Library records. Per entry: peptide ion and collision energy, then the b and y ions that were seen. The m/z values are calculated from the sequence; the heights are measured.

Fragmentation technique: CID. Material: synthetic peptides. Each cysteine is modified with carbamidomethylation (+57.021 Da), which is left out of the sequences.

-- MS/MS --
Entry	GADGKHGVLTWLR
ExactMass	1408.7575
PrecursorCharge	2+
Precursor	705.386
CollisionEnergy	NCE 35
mz | Rel. Int. | label
----- | ----- | -----
244.093 | 1 | b3+
288.203 | 3 | y2+
301.114 | 5 | b4+
312.148 | 1 | b7++
394.245 | 1 | y6++
418.225 | 1 | b9++
429.209 | 8 | b5+
474.282 | 7 | y3+
491.285 | 24 | y8++
555.333 | 4 | y9++
566.268 | 3 | b6+
575.330 | 14 | y4+
583.843 | 49 | y10++
618.330 | 3 | b12++
623.290 | 6 | b7+
641.357 | 16 | y11++
676.875 | 10 | y12++
688.414 | 45 | y5+
722.358 | 9 | b8+
787.482 | 10 | y6+
835.442 | 8 | b9+
844.504 | 72 | y7+
936.490 | 3 | b10+
981.563 | 100 | y8+
1109.658 | 2 | y9+
1122.569 | 2 | b11+
1166.679 | 1 | y10+
1235.653 | 5 | b12+
1281.706 | 1 | y11+
1352.743 | 1 | y12+

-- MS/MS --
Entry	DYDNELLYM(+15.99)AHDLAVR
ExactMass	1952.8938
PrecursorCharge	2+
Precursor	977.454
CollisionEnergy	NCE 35
mz | Rel. Int. | label
----- | ----- | -----
274.187 | 1 | y2+
279.098 | 1 | b2+
345.224 | 9 | y3+
394.124 | 2 | b3+
458.309 | 36 | y4+
508.167 | 3 | b4+
546.269 | 4 | y9++
573.336 | 34 | y5+
637.210 | 21 | b5+
659.353 | 14 | y11++
691.290 | 2 | b11++
710.394 | 40 | y6+
723.874 | 10 | y12++
750.294 | 25 | b6+
780.896 | 22 | y13++
781.432 | 74 | y7+
805.346 | 1 | b13++
838.409 | 17 | y14++
863.378 | 25 | b7+
890.398 | 6 | b15++
919.941 | 61 | y15++
928.467 | 60 | y8+
1026.442 | 12 | b8+
1091.530 | 100 | y9+
1173.477 | 8 | b9+
1204.614 | 52 | y10+
1244.514 | 6 | b10+
1317.698 | 31 | y11+
1381.573 | 14 | b11+
1446.741 | 4 | y12+
1496.600 | 22 | b12+
1609.684 | 12 | b13+
1675.811 | 1 | y14+
1680.721 | 7 | b14+
1779.789 | 15 | b15+

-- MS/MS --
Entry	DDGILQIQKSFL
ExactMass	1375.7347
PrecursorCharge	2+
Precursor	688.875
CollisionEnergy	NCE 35
mz | Rel. Int. | label
----- | ----- | -----
231.061 | 5 | b2+
279.170 | 32 | y2+
288.083 | 14 | b3+
366.202 | 9 | y3+
368.224 | 1 | y6++
401.167 | 28 | b4+
432.253 | 1 | y7++
488.795 | 3 | y8++
494.297 | 52 | y4+
506.277 | 11 | b9++
514.251 | 24 | b5+
545.337 | 4 | y9++
549.793 | 35 | b10++
573.848 | 21 | y10++
622.356 | 55 | y5+
623.327 | 100 | b11++
631.361 | 3 | y11++
642.309 | 35 | b6+
735.440 | 45 | y6+
755.393 | 47 | b7+
863.499 | 41 | y7+
883.452 | 48 | b8+
976.583 | 62 | y8+
1011.547 | 40 | b9+
1089.667 | 2 | y9+
1098.579 | 97 | b10+
1146.688 | 10 | y10+
1245.647 | 17 | b11+
1261.715 | 1 | y11+

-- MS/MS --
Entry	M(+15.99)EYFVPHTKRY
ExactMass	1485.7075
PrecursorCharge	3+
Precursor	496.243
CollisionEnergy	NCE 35
mz | Rel. Int. | label
----- | ----- | -----
169.595 | 1 | y2++
182.081 | 3 | y1+
233.642 | 1 | y3++
277.085 | 12 | b2+
284.166 | 2 | y4++
338.182 | 1 | y2+
352.696 | 6 | y5++
401.222 | 50 | y6++
440.149 | 18 | b3+
450.756 | 25 | y7++
466.277 | 4 | y3+
524.290 | 46 | y8++
567.325 | 8 | y4+
575.273 | 1 | b9++
587.217 | 2 | b4+
605.822 | 100 | y9++
653.324 | 2 | b10++
670.343 | 24 | y10++
686.285 | 3 | b5+
704.384 | 3 | y5+
783.338 | 1 | b6+
801.437 | 8 | y6+
900.505 | 1 | y7+
920.397 | 1 | b7+
1047.573 | 1 | y8+

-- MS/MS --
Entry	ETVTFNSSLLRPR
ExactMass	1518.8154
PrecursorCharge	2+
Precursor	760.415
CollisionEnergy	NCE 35
mz | Rel. Int. | label
----- | ----- | -----
231.098 | 4 | b2+
272.172 | 17 | y2+
330.166 | 3 | b3+
371.240 | 3 | y6++
414.756 | 9 | y7++
428.273 | 7 | y3+
431.214 | 5 | b4+
471.778 | 5 | y8++
541.357 | 5 | y4+
545.312 | 7 | y9++
578.282 | 4 | b5+
595.836 | 12 | y10++
624.833 | 12 | b11++
645.370 | 22 | y11++
654.441 | 8 | y5+
692.325 | 6 | b6+
695.894 | 100 | y12++
741.473 | 15 | y6+
779.357 | 2 | b7+
828.505 | 7 | y7+
866.389 | 2 | b8+
942.548 | 13 | y8+
979.473 | 2 | b9+
1089.616 | 6 | y9+
1092.557 | 1 | b10+
1190.664 | 2 | y10+
1248.658 | 26 | b11+
1289.732 | 1 | y11+
1345.711 | 5 | b12+
1390.780 | 1 | y12+

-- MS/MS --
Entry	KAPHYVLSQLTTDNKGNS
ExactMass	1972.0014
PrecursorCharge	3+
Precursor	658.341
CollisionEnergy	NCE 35
mz | Rel. Int. | label
----- | ----- | -----
200.139 | 1 | b2+
203.108 | 1 | y4++
220.093 | 1 | y2+
260.130 | 1 | y5++
277.114 | 1 | y3+
297.192 | 1 | b3+
299.161 | 1 | b5++
317.643 | 1 | y6++
348.695 | 4 | b6++
368.167 | 2 | y7++
405.209 | 7 | y4+
405.237 | 7 | b7++
418.691 | 5 | y8++
434.251 | 3 | b4+
448.753 | 6 | b8++
475.233 | 5 | y9++
512.782 | 32 | b9++
519.252 | 7 | y5+
539.262 | 5 | y10++
569.324 | 100 | b10++
582.778 | 9 | y11++
597.314 | 16 | b5+
619.848 | 57 | b11++
634.279 | 23 | y6+
639.320 | 32 | y12++
670.372 | 12 | b12++
688.854 | 1 | y13++
696.383 | 6 | b6+
727.886 | 4 | b13++
735.327 | 28 | y7+
770.386 | 7 | y14++
809.467 | 8 | b7+
836.374 | 52 | y8+
838.916 | 2 | y15++
877.465 | 19 | b16++
887.442 | 9 | y16++
896.499 | 6 | b8+
922.961 | 11 | y17++
934.487 | 25 | b17++
949.458 | 12 | y9+
1024.557 | 9 | b9+
1077.517 | 1 | y10+
1137.641 | 7 | b10+
1164.549 | 1 | y11+
1238.689 | 1 | b11+
1277.633 | 1 | y12+
1376.702 | 1 | y13+